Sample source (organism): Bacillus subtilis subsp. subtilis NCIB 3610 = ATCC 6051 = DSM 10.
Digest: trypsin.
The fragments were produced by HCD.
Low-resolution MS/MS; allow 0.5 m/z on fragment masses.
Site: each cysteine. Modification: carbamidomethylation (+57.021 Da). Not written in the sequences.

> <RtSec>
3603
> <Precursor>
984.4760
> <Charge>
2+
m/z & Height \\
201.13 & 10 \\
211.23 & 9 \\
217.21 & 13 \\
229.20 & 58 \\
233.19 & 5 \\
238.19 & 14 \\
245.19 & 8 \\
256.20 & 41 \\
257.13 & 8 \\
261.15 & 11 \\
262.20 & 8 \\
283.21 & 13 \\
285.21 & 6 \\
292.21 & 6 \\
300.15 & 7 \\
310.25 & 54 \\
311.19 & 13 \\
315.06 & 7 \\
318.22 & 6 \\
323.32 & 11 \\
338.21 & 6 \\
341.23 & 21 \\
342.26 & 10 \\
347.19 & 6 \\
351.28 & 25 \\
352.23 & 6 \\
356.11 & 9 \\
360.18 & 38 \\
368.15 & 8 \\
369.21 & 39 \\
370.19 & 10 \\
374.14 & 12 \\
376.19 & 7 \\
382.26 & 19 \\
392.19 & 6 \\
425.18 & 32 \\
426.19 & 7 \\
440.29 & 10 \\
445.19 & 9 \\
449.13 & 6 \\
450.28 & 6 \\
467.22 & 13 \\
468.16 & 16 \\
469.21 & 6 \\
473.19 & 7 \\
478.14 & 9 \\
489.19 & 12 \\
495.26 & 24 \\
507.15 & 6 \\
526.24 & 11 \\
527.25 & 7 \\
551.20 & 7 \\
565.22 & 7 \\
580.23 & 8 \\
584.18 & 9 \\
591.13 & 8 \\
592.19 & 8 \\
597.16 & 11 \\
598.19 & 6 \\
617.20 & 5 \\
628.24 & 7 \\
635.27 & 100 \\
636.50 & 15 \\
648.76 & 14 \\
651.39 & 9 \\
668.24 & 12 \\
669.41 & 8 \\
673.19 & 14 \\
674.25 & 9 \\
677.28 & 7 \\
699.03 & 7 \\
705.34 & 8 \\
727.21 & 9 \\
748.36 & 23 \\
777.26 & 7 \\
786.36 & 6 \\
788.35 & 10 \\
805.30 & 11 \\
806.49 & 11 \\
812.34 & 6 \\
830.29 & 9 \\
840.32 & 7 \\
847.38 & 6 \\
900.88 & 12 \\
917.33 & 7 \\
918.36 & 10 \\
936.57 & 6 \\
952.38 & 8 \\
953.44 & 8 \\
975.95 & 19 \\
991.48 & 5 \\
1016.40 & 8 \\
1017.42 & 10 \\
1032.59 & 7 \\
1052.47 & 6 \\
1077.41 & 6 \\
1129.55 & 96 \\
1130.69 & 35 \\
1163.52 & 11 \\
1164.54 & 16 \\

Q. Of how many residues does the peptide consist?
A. Residue count: 17.

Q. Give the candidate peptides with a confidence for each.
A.
1) PASLVEAHFVEDFTDYK - 99%

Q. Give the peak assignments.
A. 238.19 is b3-H2O | 256.20 is b3 | 292.21 is y2-H2O | 310.25 is y2 | 341.23 is a4 | 351.28 is b4-H2O | 352.23 is b4-H2O+i | 369.21 is b4 | 370.19 is b4+i | 425.18 is y3 | 426.19 is y3+i | 440.29 is a5 | 450.28 is b5-H2O | 468.16 is b5 | 469.21 is b5+i | 526.24 is y4 | 597.16 is b6 | 598.19 is b6+i | 668.24 is b7 | 673.19 is y5 | 788.35 is y6 | 805.30 is b8 | 917.33 is y7 | 952.38 is b9 | 1016.40 is y8 | 1163.52 is y9

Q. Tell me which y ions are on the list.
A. y2, y3, y4, y5, y6, y7, y8 and y9.